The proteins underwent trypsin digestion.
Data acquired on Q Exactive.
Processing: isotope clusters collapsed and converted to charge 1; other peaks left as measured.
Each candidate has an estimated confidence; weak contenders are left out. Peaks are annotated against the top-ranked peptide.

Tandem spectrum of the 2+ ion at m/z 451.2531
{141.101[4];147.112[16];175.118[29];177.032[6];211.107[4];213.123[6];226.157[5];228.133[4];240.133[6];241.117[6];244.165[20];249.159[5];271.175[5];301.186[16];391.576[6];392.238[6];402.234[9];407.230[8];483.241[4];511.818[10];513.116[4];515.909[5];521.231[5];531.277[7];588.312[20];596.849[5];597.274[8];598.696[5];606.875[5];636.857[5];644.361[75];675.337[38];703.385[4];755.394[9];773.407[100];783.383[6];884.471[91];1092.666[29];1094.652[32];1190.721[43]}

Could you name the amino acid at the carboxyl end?
Lysine (K).

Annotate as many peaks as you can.
147.112,y1
226.157,y2-H2O
240.133,b2-H2O
241.117,b2-NH3
244.165,y2
301.186,y3
402.234,y4
483.241,b4-NH3
531.277,y5
644.361,y6
755.394,b7
773.407,y7

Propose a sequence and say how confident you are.
KELETGPK, 99%

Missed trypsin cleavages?
1, located after K1.

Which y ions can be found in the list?
y1, y2, y3, y4, y5, y6 and y7.